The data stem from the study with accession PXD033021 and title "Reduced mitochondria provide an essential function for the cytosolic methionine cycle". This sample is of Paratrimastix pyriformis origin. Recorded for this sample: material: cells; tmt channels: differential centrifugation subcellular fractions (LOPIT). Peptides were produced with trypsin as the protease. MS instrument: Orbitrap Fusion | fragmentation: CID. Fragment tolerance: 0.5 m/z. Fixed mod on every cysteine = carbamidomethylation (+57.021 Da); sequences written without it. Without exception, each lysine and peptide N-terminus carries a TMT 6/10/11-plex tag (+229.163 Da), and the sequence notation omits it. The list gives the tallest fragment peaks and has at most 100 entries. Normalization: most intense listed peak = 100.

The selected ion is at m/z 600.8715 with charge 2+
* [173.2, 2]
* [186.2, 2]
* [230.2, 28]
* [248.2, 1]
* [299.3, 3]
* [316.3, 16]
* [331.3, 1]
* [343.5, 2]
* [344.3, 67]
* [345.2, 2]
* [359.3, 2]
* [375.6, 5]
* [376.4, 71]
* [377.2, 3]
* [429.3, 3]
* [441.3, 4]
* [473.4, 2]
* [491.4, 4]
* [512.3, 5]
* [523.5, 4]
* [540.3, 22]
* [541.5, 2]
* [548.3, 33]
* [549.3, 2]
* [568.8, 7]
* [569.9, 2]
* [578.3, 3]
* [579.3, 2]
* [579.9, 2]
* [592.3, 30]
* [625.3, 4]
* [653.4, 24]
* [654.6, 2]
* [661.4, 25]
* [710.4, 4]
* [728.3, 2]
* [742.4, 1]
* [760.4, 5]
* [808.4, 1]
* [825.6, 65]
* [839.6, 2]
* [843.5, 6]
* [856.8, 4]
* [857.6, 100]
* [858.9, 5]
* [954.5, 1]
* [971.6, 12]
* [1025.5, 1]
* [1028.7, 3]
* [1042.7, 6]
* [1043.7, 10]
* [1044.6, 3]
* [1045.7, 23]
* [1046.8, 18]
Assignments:
376.4: y1 +K
491.4: y2 +D
548.3: y3 +G
661.4: y4 +I
760.4: y5 +V
857.6: y6 +P
429.3: y6(2+)
344.3: b1 +N
441.3: b2 +P
540.3: b3 +V
653.4: b4 +I
710.4: b5 +G
825.6: b6 +D
523.5: b3-17
316.3: a1
512.3: a3
377.2: y1 M+1
541.5: b3 M+1
549.3: y3 M+1
Best candidate: NPVIGDK (99%)
Modified residues: only the fixed ones; Molecular formula: C48[13C]8H95N11[15N]2O15; Bonds covered: 6 of 6; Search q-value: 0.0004; Observed mass: 1199.728 Da; Order not shown by the fragments: none